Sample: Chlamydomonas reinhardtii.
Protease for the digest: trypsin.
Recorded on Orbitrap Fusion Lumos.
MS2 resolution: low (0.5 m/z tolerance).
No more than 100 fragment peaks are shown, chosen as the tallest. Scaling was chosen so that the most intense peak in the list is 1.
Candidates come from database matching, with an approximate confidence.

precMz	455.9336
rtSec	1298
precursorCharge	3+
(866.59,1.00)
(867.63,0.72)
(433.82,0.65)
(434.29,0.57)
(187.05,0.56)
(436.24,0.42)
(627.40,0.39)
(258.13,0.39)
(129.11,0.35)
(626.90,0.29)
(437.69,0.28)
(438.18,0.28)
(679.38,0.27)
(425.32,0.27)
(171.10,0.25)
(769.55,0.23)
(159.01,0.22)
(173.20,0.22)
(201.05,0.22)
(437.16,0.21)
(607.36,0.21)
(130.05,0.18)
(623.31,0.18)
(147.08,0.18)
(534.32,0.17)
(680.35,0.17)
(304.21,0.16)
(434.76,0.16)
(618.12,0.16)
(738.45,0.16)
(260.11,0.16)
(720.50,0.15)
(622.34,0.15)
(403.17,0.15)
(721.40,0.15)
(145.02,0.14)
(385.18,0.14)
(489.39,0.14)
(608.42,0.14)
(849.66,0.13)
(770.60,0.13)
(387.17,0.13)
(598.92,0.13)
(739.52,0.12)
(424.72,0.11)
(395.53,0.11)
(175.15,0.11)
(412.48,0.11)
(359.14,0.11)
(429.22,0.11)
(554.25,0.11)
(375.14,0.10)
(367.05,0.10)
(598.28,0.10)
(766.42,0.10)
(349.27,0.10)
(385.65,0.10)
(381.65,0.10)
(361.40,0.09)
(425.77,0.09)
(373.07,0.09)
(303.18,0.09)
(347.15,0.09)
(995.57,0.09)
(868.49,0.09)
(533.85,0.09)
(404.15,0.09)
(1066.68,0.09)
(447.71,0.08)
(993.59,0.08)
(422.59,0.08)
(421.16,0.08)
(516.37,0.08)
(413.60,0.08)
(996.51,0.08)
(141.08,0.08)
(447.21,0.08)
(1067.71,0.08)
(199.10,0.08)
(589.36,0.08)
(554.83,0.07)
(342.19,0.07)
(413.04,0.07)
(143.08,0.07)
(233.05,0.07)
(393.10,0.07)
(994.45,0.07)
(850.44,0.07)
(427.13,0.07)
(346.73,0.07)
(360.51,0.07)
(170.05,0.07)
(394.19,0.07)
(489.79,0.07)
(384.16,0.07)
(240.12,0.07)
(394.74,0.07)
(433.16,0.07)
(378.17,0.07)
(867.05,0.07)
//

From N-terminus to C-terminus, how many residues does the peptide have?
12 residues long.

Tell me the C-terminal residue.
Lysine [K].

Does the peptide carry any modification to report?
No reportable modification.

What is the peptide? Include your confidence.
IGEAEPPRQKLK, probability 0.99

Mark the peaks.
129.11 is y1-H2O, 143.08 is a2, 147.08 is y1, 171.10 is b2, 260.11 is y2, 385.18 is y6²⁺, 433.82 is y7²⁺, 516.37 is y4, 533.85 is y9²⁺, 589.36 is y10-H2O²⁺, 598.28 is y10²⁺, 626.90 is y11²⁺, 769.55 is y6, 770.60 is y6 13C, 866.59 is y7, 995.57 is y8, 1066.68 is y9

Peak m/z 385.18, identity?
m/z 385.18: y6²⁺, the last 6 residues (PRQKLK), charge 2+.

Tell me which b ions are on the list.
b2.